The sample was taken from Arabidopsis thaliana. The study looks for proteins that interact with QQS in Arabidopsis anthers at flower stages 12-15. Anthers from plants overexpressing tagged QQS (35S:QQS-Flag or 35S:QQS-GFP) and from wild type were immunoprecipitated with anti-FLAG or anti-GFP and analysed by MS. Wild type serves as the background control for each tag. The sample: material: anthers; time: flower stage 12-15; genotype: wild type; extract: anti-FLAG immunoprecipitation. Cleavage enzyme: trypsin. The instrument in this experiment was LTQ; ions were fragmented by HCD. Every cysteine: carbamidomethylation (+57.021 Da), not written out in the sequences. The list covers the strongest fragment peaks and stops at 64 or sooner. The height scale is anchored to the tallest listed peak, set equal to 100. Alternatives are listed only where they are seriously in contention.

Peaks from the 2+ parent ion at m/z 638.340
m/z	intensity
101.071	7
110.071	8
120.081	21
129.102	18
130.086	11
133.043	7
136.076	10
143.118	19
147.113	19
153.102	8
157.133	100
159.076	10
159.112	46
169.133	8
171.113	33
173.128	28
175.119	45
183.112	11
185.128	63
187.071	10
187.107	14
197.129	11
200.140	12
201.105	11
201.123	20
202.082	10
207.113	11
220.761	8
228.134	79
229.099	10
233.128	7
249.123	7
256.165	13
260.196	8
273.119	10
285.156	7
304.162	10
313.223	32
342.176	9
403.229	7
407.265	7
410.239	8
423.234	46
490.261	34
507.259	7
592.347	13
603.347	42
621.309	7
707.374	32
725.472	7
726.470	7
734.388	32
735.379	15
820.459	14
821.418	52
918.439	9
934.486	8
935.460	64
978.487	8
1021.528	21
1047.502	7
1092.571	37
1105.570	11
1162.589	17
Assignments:
y1+ +R 175.119
y2+ +E 304.162
y3+ +V 403.229
y4+ +S 490.261
y5+ +L 603.347
y6+ +M 734.388
y7+ +S 821.418
y8+ +N 935.460
y10+ +GL 1105.570
y11+ +G 1162.589
b2+ +LG 171.113
b3+ +G 228.134
y8-NH3+ 918.439
b2-H2O+ 153.102
a2+ 143.118
a3+ 200.140
internal-GLN 285.156
internal-GGLN 342.176
Top hit: LGGLNSMLSVER (99%)
Mods: none; Elemental formula: C53H94N16O18S; Matched intensity: 38%; Neutral mass: 1274.665 Da; Order not shown by the fragments: none
Probably mixed in: AIASNIDANFLK (2+, m/z 638.85): y1+ 147.113, b2+ 185.128, b3+ 256.165, y2+ 260.196, y3+ 407.265, y5+ 592.347, y6+ 707.374, y7+ 820.459, y9+ 1021.528, y10+ 1092.571